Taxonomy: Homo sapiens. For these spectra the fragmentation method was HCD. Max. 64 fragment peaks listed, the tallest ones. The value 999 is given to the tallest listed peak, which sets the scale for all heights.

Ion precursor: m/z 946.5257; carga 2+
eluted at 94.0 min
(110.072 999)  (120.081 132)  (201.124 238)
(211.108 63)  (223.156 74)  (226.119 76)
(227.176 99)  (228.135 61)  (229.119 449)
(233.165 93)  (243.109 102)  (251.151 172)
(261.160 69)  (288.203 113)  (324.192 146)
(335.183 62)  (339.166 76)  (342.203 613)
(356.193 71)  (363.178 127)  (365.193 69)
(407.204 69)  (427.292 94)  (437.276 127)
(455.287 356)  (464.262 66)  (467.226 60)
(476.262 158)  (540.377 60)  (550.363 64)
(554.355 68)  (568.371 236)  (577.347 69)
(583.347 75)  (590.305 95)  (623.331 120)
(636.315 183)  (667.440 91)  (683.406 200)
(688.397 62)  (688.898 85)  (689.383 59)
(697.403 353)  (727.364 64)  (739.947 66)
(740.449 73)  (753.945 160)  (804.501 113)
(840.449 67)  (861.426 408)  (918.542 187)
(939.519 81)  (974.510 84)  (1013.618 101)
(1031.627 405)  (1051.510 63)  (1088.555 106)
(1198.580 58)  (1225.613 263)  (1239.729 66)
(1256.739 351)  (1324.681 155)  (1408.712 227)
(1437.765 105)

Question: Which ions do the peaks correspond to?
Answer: y5 at 636.315; y7 at 861.426; y8 at 974.510; y9 at 1088.555; y10 at 1225.613; y11 at 1324.681; y12 at 1437.765; b2 at 229.119; b3 at 342.203; b4 at 455.287; b5 at 568.371; b6 at 667.440; b7 at 804.501; b8 at 918.542; b9 at 1031.627; b11 at 1256.739; b12^2+ at 697.403; b13^2+ at 753.945; b2-18 at 211.108; b3-18 at 324.192; b4-18 at 437.276; b5-18 at 550.363; b9-18 at 1013.618; b12-18^2+ at 688.397; a2 at 201.124; a4 at 427.292; a5 at 540.377; int. HL-28 at 223.156; int. PQ at 226.119; int. LL at 227.176; int. NL at 228.135; int. LF-28 at 233.165; int. HL at 251.151; int. LF at 261.160; int. PQH at 363.178; int. HNL at 365.193; int. LVHN at 464.262; int. LPQH at 476.262; int. PQHLF at 623.331; immonium H at 110.072; immonium F at 120.081; b12-18^2+ iso1 at 688.898

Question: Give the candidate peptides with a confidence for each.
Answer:
#1 EVLLLVHNLPQHLFGY: high, 99%

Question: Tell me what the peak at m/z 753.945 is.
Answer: The signal at m/z 753.945 corresponds to b13^2+, namely the first 13 residues (EVLLLVHNLPQHL), charge 2+.